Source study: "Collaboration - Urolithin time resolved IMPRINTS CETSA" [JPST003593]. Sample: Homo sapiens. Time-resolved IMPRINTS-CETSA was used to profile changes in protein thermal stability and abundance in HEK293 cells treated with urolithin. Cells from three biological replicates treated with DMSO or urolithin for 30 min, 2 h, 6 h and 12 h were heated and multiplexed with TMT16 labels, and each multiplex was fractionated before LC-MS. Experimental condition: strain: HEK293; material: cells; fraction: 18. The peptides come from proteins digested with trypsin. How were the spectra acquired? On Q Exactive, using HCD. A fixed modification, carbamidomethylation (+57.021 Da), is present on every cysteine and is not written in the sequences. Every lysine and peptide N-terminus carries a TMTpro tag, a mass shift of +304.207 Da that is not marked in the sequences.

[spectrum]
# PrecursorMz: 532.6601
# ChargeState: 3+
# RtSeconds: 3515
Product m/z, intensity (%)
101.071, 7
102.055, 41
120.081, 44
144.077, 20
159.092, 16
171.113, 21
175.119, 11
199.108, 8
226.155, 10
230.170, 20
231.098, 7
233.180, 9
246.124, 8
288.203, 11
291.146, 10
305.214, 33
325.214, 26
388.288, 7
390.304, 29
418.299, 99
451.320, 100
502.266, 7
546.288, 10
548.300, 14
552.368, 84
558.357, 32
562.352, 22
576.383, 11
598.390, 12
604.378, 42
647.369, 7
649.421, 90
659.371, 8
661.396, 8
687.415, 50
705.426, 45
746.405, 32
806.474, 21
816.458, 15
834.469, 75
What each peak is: 451.320 [y1] | 418.299 [b1] | 649.421 [y3] | 552.368 [y2] | 834.469 [b4] | 687.415 [b3-H2O] | 705.426 [b3] | 604.378 [b2] | 102.055 [imm. E] | 305.214 [cleaved tag] | 390.304 [a1] | 325.214 [y3++] | 806.474 [a4] | 171.113 [internal PT-CO] | 159.092 [imm. W] | 816.458 [b4-H2O] | 576.383 [a2] | 199.108 [internal PT] | 231.098 [internal TE]
Possible peptides: {"LWTEIPTK": "99%"}
Mods: only the fixed ones
Chemical formula: C63[13C]14H124N12[15N]4O19
Mass error: +0.3 ppm
Intensity explained: 72%
Cleavages seen: 7 of 7
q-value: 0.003
Source protein: Inositol 1,4,5-trisphosphate-gated calcium channel ITPR2 (ITPR2, Q14571)
Neutral mass: 1594.958 Da
Residues whose order the peaks leave open: none